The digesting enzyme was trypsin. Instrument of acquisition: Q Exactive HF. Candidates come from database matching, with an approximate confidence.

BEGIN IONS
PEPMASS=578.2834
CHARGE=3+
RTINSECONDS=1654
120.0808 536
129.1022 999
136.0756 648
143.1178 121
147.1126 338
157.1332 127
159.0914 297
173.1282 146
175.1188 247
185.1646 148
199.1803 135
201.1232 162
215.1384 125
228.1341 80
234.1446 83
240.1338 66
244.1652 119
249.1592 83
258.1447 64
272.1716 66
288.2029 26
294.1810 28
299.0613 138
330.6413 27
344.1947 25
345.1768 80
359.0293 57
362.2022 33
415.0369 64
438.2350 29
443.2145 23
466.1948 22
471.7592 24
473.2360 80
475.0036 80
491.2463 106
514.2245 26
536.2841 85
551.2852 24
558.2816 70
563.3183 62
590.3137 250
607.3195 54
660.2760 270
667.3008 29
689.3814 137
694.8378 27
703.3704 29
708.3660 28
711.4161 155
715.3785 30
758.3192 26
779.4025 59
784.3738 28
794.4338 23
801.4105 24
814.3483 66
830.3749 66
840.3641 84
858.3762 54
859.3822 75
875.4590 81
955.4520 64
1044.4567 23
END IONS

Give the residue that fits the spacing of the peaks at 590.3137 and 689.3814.
The interval measures 99.0677 and matches valine (V), residue mass 99.0684.

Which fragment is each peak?
y1+ +K 147.11, y2+ +S 234.14, y3+ +Q 362.20, y4+ +E 491.25, y5+ +V 590.31, y6+ +V 689.38, y7+ +W 875.46, y7++ 438.24, b5+ 660.28, b5++ 330.64, b7+ +PT 858.38, b8+ +W 1044.46, y1-H2O+ 129.10, y3-H2O+ 344.19, y3-NH3+ 345.18, y4-H2O+ 473.24, b7-H2O+ 840.36, immonium W 159.09

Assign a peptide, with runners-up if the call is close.
MRQEDPTWVVEQSK (firm)

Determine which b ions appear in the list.
b5, b7 and b8.

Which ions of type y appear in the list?
y1, y2, y3, y4, y5, y6 and y7.

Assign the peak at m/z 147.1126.
Assignment for m/z 147.1126: y1+, i.e. the last residue (K), charge 1+.